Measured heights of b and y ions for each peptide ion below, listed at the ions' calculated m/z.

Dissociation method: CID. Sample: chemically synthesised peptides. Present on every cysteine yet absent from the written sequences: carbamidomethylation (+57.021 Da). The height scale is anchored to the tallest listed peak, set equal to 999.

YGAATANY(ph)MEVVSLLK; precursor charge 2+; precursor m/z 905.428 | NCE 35
260.197 <20> [y2]; 292.129 <90> [b3]; 363.166 <130> [b4]; 373.281 <120> [y3]; 460.313 <679> [y4]; 464.214 <100> [b5]; 535.251 <120> [b6]; 559.381 <430> [y5];
581.285 <30> [y9^2]; 638.306 <80> [y10^2]; 649.294 <70> [b7]; 658.450 <509> [y6]; 673.825 <150> [y11^2]; 724.349 <260> [y12^2]; 759.867 <250> [y13^2]; 787.492 <310> [y7];
795.386 <280> [y14^2]; 823.897 <310> [y15^2]; 892.324 <280> [b8]; 918.533 <360> [y8]; 1023.364 <140> [b9]; 1152.407 <300> [b10]; 1161.562 <509> [y9]; 1251.475 <210> [b11];
1275.605 <859> [y10]; 1346.643 <969> [y11]; 1350.544 <330> [b12]; 1437.576 <40> [b13]; 1447.690 <999> [y12]; 1518.727 <100> [y13]; 1550.660 <40> [b14]; 1646.786 <30> [y15];
1663.744 <110> [b15]

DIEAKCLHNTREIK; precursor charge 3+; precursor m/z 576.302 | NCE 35
229.118 <100> [b2]; 260.197 <180> [y2]; 358.161 <70> [b3]; 359.165 <20> [b6^2]; 380.719 <30> [y6^2]; 429.198 <30> [b4]; 449.249 <60> [y7^2]; 484.237 <110> [b8^2];
505.791 <40> [y8^2]; 541.258 <120> [b9^2]; 545.341 <40> [y4]; 557.293 <40> [b5]; 585.806 <80> [y9^2]; 591.782 <20> [b10^2]; 646.388 <60> [y5]; 649.854 <270> [y10^2];
669.833 <40> [b11^2]; 685.372 <719> [y11^2]; 717.324 <30> [b6]; 734.354 <999> [b12^2]; 749.893 <929> [y12^2]; 760.431 <140> [y6]; 790.896 <290> [b13^2]; 806.435 <10> [y13^2];
830.408 <30> [b7]; 897.490 <30> [y7]; 1010.574 <10> [y8]

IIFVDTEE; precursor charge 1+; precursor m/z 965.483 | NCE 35
374.244 <70> [b3]; 378.151 <10> [y3]; 473.312 <90> [b4]; 493.178 <30> [y4]; 588.339 <180> [b5]; 592.246 <180> [y5]; 689.387 <260> [b6]; 739.314 <290> [y6];
818.429 <999> [b7]; 852.399 <20> [y7]

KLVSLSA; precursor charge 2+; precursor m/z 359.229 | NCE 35
177.087 <430> [y2]; 242.186 <80> [b2]; 290.171 <50> [y3]; 314.705 <190> [b6^2]; 341.255 <999> [b3]; 377.203 <519> [y4]; 428.287 <60> [b4]; 476.271 <140> [y5];
541.371 <729> [b5]; 628.403 <829> [b6]

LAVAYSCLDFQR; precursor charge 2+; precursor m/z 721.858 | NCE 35
284.197 <140> [b3]; 303.178 <220> [y2]; 355.234 <190> [b4]; 450.246 <360> [y3]; 463.213 <90> [y7^2]; 518.297 <290> [b5]; 544.745 <230> [y8^2]; 565.273 <549> [y4];
580.264 <160> [y9^2]; 605.329 <140> [b6]; 629.798 <599> [y10^2]; 665.316 <350> [y11^2]; 678.357 <619> [y5]; 765.360 <80> [b7]; 838.388 <470> [y6]; 878.444 <310> [b8];
925.420 <999> [y7]; 993.471 <190> [b9]; 1088.483 <749> [y8]; 1140.539 <150> [b10]; 1159.520 <490> [y9]; 1258.589 <70> [y10]; 1268.598 <180> [b11]

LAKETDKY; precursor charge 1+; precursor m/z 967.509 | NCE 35
313.223 <20> [b3]; 442.266 <190> [b4]; 526.251 <110> [y4]; 543.314 <90> [b5]; 655.293 <140> [y5]; 658.341 <999> [b6]; 783.388 <200> [y6]; 786.436 <929> [b7];
854.425 <20> [y7]

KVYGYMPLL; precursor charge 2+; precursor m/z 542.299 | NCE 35
228.171 <30> [b2]; 245.186 <40> [y2]; 342.239 <729> [y3]; 371.683 <20> [b6^2]; 391.234 <70> [b3]; 420.210 <230> [b7^2]; 448.255 <20> [b4]; 473.279 <999> [y4];
476.752 <350> [b8^2]; 611.319 <979> [b5]; 636.343 <10> [y5]; 693.364 <50> [y6]; 742.359 <929> [b6]; 839.412 <30> [b7]; 856.427 <80> [y7]; 952.496 <470> [b8]

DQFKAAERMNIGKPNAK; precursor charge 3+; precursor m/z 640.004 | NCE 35
218.150 <10> [y2]; 244.093 <140> [b2]; 260.132 <10> [b4^2]; 331.169 <20> [b6^2]; 391.161 <60> [b3]; 395.690 <10> [b7^2]; 429.246 <110> [y4]; 473.741 <30> [b8^2];
486.768 <20> [y9^2]; 519.256 <30> [b4]; 539.261 <60> [b9^2]; 557.341 <60> [y5]; 564.819 <100> [y10^2]; 590.293 <400> [b5]; 596.282 <999> [b10^2]; 614.362 <150> [y6];
629.340 <190> [y11^2]; 652.824 <40> [b11^2]; 661.330 <20> [b6]; 664.859 <240> [y12^2]; 681.335 <40> [b12^2]; 700.377 <699> [y13^2]; 727.446 <50> [y7]; 745.383 <50> [b13^2];
764.425 <400> [y14^2]; 790.373 <50> [b7]; 793.909 <40> [b14^2]; 837.959 <180> [y15^2]; 841.489 <30> [y8]; 850.930 <20> [b15^2]; 886.449 <100> [b16^2]; 972.530 <60> [y9]